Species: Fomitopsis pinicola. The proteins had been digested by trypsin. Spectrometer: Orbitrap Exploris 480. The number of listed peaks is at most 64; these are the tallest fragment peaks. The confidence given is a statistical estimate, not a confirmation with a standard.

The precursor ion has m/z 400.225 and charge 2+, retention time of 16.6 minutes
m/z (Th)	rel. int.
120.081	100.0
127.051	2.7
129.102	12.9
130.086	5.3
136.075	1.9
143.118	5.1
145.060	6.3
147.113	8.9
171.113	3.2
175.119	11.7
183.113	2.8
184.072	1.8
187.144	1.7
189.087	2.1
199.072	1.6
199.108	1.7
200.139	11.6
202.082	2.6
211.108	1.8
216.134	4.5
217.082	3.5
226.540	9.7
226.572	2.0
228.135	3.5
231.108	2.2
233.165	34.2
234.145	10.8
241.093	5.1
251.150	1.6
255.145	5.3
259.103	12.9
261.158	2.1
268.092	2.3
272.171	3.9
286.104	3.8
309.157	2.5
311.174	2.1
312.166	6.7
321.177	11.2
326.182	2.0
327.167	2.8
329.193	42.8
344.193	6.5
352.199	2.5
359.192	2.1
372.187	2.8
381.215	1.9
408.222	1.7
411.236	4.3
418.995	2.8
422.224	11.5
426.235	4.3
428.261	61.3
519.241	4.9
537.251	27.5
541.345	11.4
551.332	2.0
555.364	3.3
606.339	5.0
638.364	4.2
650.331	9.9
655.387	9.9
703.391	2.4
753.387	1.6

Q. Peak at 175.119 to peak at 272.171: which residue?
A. The step is 97.052; proline (P) has residue mass 97.053 and matches it.

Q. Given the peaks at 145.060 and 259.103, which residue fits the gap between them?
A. The match is asparagine (N): gap 114.043, residue mass 114.043.

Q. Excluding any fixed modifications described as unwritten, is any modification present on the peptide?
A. The answer is no.

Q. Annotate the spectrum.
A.
| m/z | ion |
|---|---|
| 127.051 | b2-H2O |
| 145.060 | b2 |
| 175.119 | y1 |
| 231.108 | a3 |
| 241.093 | b3-H2O |
| 255.145 | y2-NH3 |
| 259.103 | b3 |
| 272.171 | y2 |
| 312.166 | y3-NH3 |
| 329.193 | y3 |
| 344.193 | a4 |
| 372.187 | b4 |
| 411.236 | y4-NH3 |
| 428.261 | y4 |
| 541.345 | y5 |
| 638.364 | y6-NH3 |
| 655.387 | y6 |

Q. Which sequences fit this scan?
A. {"GSNIVGPR": 0.99}
Likely also present: FIDTSSK/2 at m/z 399.21, with y1 147.113, y2 234.145, b2 261.158, y3 321.177, y4 422.224, y5 537.251, y6 650.331